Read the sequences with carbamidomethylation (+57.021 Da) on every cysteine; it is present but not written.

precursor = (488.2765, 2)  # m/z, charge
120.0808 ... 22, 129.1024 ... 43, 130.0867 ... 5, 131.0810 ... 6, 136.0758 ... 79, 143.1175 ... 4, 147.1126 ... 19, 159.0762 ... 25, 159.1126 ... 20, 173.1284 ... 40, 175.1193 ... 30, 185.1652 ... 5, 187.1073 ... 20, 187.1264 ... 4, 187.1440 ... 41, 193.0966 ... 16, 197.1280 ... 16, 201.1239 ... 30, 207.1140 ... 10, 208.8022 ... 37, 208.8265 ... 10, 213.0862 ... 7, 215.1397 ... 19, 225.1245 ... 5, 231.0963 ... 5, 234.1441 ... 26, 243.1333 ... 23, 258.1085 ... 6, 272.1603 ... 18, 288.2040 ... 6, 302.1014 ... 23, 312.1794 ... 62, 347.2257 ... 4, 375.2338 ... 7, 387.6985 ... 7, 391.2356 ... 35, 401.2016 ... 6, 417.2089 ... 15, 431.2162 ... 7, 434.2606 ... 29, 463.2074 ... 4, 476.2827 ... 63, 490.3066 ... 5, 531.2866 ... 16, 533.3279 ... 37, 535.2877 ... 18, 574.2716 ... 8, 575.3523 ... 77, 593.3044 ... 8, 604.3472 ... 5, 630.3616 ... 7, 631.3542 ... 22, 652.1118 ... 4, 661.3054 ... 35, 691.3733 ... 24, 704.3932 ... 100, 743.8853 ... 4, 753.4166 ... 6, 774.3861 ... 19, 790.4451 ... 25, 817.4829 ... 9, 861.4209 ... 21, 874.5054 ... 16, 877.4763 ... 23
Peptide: TGLEVTSIR
Estimated probability: 0.99
Calculated mass: 974.5397 Da | Intensity explained: 27% | Bonds covered: 8 of 8 | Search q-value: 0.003 | Termini: one end was not made by the enzyme
Matched peaks:
y6 704.3932
y5 575.3523
y4 476.2827
y1 175.1193
b2 159.0762
b3 272.1603
y8 874.5054
y7 817.4829
y3 375.2338
y2 288.2040
b4 401.2016
a2 131.0810

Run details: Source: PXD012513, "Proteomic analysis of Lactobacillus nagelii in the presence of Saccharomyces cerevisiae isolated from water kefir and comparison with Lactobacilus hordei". Recorded for this sample: organism: Liquorilactobacillus hordei; strain: TMW 1.1822; material: whole culture cells; treatment: none (single culture); time: 10 hour; medium: water kefir medium. The enzyme used for digestion was trypsin. Which instrument and fragmentation? Q Exactive HF and HCD.